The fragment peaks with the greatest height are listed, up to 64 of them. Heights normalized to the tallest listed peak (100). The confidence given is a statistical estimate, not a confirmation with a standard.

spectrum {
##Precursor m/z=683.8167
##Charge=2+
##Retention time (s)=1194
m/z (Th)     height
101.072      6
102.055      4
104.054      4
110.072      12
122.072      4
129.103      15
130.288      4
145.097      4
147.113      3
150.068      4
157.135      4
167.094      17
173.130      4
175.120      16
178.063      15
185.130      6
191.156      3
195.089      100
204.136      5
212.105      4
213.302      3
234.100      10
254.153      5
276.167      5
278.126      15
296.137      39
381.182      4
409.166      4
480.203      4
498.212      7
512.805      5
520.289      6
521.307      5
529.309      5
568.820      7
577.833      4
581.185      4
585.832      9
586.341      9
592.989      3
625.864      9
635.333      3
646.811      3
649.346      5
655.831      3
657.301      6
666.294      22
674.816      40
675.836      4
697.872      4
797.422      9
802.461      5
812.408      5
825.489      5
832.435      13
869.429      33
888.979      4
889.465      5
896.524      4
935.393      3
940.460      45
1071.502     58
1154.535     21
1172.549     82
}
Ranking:
  GHTMAGYEMLTR, 0.90
PTMs: none | Molecular formula: C57H91N17O18S2 | Share of listed intensity explained: 67% | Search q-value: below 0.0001 | Residues the ladder does not order: G1-H2, M9-L10
Fragment matches:
imm. E 102.055
imm. M 104.054
imm. H 110.072
a2+ 167.094
y1+ 175.120
b2+ 195.089
y2+ 276.167
b3-H2O+ 278.126
b3+ 296.137
b4-H2O+ 409.166
b5-H2O+ 480.203
b5+ 498.212
y4+ 520.289
y5+ 649.346
precursor-H2O++ 674.816
y6+ 812.408
y7+ 869.429
y8+ 940.460
y9+ 1071.502
y10-H2O+ 1154.535
y10+ 1172.549

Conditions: Recorded for this sample: material: cells; genotype: wild type; treatment: electron donor: ethanol; dose: 20 mM; medium: sulfate basal medium with cobalt and vitamin B12; time: mid-exponential phase. Proteins were cut into peptides with trypsin. For these measurements the instrument was Orbitrap Exploris 480 and fragmentation was done by HCD.